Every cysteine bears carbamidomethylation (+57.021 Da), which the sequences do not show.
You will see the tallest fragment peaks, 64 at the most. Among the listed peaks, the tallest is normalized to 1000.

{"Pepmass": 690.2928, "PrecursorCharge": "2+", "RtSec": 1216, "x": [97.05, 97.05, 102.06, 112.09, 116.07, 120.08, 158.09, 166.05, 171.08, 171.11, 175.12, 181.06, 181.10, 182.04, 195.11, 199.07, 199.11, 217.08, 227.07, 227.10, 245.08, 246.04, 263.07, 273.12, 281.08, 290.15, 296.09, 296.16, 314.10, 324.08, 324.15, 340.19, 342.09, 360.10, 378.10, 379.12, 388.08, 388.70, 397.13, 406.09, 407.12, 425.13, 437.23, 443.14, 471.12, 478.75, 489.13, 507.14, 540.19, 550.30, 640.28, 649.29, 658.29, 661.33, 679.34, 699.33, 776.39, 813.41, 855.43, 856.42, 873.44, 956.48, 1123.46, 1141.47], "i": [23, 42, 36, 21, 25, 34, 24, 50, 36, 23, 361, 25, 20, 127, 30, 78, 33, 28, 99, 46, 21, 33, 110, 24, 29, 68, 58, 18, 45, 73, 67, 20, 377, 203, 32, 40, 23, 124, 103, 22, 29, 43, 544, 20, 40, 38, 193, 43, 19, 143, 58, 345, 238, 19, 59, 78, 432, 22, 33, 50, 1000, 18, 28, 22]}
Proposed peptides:
* EDDM(ox)PPELFDR 99%
PTMs: oxidation on M4 | Calculated mass: 1378.5711 Da | Error: -0.0 ppm | Share of listed intensity explained: 76% | Cleavages seen: 8 of 10 | Species: Coprothermobacter proteolyticus | Measured neutral mass: 1378.571 Da
Ions assigned: 102.06 a1, 112.09 immonium R-17, 120.08 immonium F, 158.09 y1-17, 175.12 y1, 195.11 int(PP), 199.11 int(PE-28), 217.08 a2, 227.07 b2-18, 227.10 int(PE), 245.08 b2, 263.07 int(DM(ox)), 273.12 y2-17, 290.15 y2, 324.15 int(PPE), 340.19 int(PEL), 342.09 b3-18, 360.10 b3, 378.10 int(DDM(ox)), 388.70 y6(2+), 437.23 y7(2+), 443.14 b4-64, 489.13 b4-18, 507.14 b4, 540.19 b5-64, 550.30 y4, 658.29 p-64(2+), 661.33 y5-18, 679.34 y5, 699.33 int(PPELFD), 776.39 y6, 855.43 y7-18, 856.42 y7-17, 873.44 y7, 956.48 y8-64, 1141.47 b10-64

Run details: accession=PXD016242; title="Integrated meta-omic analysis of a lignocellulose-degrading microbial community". Sample conditions: organism: SEM1b microbial consortium (Ruminiclostridium thermocellum, Coprothermobacter proteolyticus, Methanothermobacter thermautotrophicus and others); material: cells from culture; medium: spruce cellulose medium; time: 18 h. The digestion used trypsin. How were the spectra acquired? On Q Exactive, using HCD.